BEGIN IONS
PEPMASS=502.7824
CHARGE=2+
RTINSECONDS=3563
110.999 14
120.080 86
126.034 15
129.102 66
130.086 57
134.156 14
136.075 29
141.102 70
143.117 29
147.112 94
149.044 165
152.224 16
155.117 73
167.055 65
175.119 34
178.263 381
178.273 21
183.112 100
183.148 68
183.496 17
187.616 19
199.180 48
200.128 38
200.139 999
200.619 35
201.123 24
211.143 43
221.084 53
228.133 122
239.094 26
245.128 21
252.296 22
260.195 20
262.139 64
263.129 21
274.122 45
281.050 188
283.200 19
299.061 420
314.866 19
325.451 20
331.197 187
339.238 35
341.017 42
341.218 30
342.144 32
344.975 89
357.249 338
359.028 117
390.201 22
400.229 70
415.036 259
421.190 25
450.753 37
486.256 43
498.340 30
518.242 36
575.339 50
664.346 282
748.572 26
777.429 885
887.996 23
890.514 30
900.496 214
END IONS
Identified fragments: 147.112 is y1; 260.195 is y2; 357.249 is y3; 664.346 is y5; 777.429 is y6; 890.514 is y7; 228.133 is b2; 341.218 is b3; 129.102 is y1-H2O; 130.086 is y1-NH3; 339.238 is y3-H2O; 200.139 is a2; 183.148 is internal PI-CO; 211.143 is internal PI; 245.128 is internal FP; 274.122 is internal LC[+57.0215]; 421.190 is internal LC[+57.0215]F; 518.242 is internal LC[+57.0215]FP; 120.080 is imm(F)
Peptide: NILC[+57.0215]FPIK
Est. probability: 0.99
Close rivals: none in contention
Modified residues: carbamidomethylation on C4
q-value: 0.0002
From protein: Phosphodiesterase (PDE2A, A0A2I3MVC2)
Residues: 502-509
Neutral mass: 1003.550 Da
Order taken from the database: C4-F5

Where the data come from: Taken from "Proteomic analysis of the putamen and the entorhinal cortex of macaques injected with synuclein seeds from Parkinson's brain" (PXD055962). The sample: organism: Papio (baboon). The digesting enzyme was trypsin. These are HCD spectra acquired on Orbitrap Fusion Lumos.